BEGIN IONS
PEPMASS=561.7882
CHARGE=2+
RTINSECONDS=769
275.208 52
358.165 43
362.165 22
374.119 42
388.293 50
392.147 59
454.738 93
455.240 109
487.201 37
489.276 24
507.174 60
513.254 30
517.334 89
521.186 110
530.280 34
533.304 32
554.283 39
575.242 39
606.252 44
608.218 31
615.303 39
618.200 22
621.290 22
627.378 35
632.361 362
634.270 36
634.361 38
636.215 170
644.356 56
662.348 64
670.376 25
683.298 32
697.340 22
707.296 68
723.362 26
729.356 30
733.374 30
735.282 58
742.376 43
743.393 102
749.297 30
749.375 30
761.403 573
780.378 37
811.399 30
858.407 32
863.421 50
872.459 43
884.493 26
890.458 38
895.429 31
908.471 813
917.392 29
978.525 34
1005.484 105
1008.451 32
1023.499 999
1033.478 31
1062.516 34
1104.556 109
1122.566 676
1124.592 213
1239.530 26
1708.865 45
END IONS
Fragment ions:
275.208  y_2
388.293  y_3
517.334  y_4
632.361  y_5
761.403  y_6
908.471  y_7
454.738  y_7++
1023.499  y_8
735.282  b_6
743.393  y_6-H2O
890.458  y_7-H2O
1005.484  y_8-H2O
1122.566  parent
374.119  internal-EDE
392.147  internal-DFE
487.201  internal-EDEI
507.174  internal-DFED
521.186  internal-FEDE
Best match: VDFEDEIKK
Probability: 99%
Lower-ranked matches: nothing close
PTMs: none | Monoisotopic mass: 1121.5605 Da | Explained intensity: 68% | Cleavages seen: 7 of 8 | Neutral mass: 1121.562 Da

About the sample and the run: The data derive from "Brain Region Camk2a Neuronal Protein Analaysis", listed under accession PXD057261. This one is from Mus musculus. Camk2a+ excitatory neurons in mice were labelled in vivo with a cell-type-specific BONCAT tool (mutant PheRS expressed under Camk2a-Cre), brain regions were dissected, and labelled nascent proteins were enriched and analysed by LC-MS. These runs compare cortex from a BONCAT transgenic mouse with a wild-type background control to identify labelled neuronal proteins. Sample conditions: extract: BONCAT-labelled protein enrichment (DBCO beads). Protein cleavage by trypsin. MS used: timsTOF Pro.